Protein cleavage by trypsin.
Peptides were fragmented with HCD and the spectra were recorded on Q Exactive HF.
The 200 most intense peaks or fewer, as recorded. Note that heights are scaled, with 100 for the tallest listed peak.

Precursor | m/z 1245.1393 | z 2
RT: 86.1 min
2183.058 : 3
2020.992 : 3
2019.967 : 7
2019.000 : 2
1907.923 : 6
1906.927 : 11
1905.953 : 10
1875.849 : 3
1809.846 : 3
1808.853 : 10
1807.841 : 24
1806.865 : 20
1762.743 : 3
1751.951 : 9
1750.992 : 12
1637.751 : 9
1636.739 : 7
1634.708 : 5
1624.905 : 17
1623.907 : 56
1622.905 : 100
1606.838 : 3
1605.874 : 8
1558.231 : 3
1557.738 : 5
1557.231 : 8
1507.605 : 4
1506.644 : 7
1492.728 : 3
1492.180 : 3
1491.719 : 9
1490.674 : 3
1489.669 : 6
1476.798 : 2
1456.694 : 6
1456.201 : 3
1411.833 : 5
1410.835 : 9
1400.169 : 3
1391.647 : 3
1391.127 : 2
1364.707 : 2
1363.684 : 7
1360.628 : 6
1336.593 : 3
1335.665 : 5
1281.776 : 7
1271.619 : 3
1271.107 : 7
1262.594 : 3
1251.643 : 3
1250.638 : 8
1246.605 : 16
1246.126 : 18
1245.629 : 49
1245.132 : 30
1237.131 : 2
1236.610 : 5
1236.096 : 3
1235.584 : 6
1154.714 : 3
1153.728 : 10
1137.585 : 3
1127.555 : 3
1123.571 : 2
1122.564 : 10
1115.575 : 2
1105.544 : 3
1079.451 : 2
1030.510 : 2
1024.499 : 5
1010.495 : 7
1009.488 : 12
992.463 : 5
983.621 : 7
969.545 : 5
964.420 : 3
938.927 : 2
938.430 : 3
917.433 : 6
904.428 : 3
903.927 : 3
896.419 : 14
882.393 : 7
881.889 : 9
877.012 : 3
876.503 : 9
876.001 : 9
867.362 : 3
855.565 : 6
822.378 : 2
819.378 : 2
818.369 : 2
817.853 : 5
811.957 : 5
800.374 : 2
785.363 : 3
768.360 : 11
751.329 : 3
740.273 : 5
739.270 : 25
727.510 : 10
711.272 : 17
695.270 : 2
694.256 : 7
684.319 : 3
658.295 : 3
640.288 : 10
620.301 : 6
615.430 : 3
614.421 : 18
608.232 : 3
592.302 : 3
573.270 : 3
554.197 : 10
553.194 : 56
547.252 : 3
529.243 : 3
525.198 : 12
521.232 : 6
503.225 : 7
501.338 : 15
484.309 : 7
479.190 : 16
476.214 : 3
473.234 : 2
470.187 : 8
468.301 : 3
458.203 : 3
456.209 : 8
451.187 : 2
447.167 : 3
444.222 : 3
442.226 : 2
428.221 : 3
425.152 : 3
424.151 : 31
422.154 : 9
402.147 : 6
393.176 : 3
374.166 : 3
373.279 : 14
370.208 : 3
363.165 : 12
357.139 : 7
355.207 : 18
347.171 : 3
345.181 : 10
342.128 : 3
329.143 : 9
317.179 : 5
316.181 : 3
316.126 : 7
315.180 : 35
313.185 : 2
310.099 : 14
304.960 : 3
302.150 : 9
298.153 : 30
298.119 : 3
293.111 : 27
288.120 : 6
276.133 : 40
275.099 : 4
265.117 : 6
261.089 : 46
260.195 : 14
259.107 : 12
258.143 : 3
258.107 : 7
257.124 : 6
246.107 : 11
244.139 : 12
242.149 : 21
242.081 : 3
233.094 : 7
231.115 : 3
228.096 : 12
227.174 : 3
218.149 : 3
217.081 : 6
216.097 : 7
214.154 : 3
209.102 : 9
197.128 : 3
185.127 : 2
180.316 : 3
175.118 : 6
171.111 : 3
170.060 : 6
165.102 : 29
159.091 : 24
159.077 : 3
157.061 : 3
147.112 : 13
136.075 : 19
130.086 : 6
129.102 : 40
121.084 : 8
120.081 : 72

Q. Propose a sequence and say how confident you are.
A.
* MEYEWKPDEQGLQQILQLLK - 0.99

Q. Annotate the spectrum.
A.
1622.905 y14
1623.907 y14 isotope
553.194 b4
1245.629 precursor 2+ isotope
261.089 b2
129.102 y1-H2O
424.151 b3
1245.132 precursor 2+
739.270 b5
159.091 imm(W)
136.075 imm(Y)
1246.126 precursor 2+ 2nd isotope
614.421 y5
1624.905 y14 2nd isotope
711.272 a5
479.190 int(YEW)
501.338 y4
373.279 y3
260.195 y2
147.112 y1
525.198 a4
1750.992 y15
554.197 b4 isotope
640.288 int(PDEQGL)
1153.728 y10
727.510 y6
1410.835 y12
876.001 y15 2+
422.154 int(EYE)
881.889 b14 2+
876.503 y15 2+ isotope
470.187 int(PDEQ)
1605.874 y14-NH3
484.309 y4-NH3
882.393 b14 2+ isotope
1506.644 b12
233.094 a2
1281.776 y11
983.621 y8
855.565 y7
130.086 y1-NH3
811.957 y14 2+
817.853 b13 2+
1634.708 b13
740.273 b5 isotope
1411.833 y12 isotope
1875.849 b15
425.152 b3 isotope
342.128 int(PDE)
867.362 b6
964.420 b7
370.208 int(LQQ)
877.012 y15 2+ 2nd isotope
444.222 int(EWK)
615.430 y5 isotope
938.430 b15 2+
608.232 int(EYEW)
938.927 b15 2+ isotope
1079.451 b8

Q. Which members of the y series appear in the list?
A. y1, y2, y3, y4, y5, y6, y7, y8, y10, y11, y12, y14 and y15.